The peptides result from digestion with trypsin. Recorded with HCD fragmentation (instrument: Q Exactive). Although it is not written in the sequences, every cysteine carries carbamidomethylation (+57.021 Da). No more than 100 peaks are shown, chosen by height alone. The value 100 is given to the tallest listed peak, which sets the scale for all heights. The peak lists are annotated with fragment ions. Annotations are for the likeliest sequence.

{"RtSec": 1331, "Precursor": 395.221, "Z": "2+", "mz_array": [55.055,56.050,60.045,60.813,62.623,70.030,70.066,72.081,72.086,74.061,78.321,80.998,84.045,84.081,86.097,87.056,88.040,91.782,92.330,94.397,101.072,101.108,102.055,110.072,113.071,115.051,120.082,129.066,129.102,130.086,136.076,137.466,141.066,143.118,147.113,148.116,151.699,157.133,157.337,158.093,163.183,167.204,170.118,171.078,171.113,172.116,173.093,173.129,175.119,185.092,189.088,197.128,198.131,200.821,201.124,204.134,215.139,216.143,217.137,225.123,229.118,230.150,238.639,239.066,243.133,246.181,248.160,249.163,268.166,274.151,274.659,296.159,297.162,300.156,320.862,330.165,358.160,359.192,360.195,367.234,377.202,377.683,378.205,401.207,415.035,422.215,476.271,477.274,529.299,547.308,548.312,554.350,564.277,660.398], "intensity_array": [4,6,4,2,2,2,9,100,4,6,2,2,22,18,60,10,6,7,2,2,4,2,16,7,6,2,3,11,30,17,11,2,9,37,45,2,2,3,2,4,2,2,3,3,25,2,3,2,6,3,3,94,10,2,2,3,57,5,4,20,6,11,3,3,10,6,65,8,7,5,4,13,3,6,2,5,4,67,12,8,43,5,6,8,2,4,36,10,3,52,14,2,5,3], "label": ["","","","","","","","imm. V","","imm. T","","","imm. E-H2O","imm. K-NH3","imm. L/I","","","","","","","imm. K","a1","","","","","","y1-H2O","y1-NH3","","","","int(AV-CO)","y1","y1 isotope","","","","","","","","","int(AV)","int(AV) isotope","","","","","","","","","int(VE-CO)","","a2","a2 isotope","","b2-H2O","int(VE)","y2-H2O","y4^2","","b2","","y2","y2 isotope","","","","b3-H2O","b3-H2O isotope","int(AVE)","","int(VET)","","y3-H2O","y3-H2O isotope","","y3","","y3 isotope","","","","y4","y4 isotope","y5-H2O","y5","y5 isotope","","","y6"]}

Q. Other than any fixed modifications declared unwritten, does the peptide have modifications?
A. No, none to report.

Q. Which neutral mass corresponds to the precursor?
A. 788.427 Da, the result of (m/z minus 1.00728) times 2.

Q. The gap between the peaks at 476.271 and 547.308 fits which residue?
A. The separation is 71.037, consistent with alanine (A) at residue mass 71.037.

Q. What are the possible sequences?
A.
1. ELAVETK (confidence 99%)

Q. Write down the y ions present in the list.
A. y1, y2, y3, y4, y5 and y6.

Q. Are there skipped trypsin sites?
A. Missed cleavages: none.